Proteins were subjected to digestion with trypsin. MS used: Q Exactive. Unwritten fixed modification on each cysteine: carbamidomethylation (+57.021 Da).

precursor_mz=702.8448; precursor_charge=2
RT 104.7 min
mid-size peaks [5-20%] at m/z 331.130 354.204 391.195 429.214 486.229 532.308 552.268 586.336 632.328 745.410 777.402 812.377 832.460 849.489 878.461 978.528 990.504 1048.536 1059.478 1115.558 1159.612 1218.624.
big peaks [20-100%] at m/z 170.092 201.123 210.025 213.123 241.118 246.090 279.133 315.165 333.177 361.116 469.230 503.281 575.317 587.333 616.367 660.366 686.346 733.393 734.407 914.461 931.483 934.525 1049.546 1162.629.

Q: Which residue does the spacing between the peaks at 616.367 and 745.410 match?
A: Here the gap is 129.043, a match for glutamate (E) with its residue mass of 129.043.

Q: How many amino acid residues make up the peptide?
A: Residues: 12.

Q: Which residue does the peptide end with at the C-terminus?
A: Lysine, symbol K.

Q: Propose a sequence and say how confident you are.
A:
1) NMDIWEIGIEGK (high)

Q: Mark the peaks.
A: {"246.090": "b2", "315.165": "y3-H2O", "333.177": "y3", "361.116": "b3", "429.214": "internal IWE", "503.281": "y5", "616.367": "y6", "745.410": "y7", "914.461": "y8-NH3", "931.483": "y8", "1159.612": "y10"}

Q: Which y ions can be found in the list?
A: y3, y5, y6, y7, y8 and y10.

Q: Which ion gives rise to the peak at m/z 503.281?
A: Assignment for m/z 503.281: y5, i.e. the last 5 residues (GIEGK), charge 1+.

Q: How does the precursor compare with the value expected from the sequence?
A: The error is -0.3 ppm, given a calculated m/z of 702.8450.

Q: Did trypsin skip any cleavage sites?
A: Missed cleavages: none.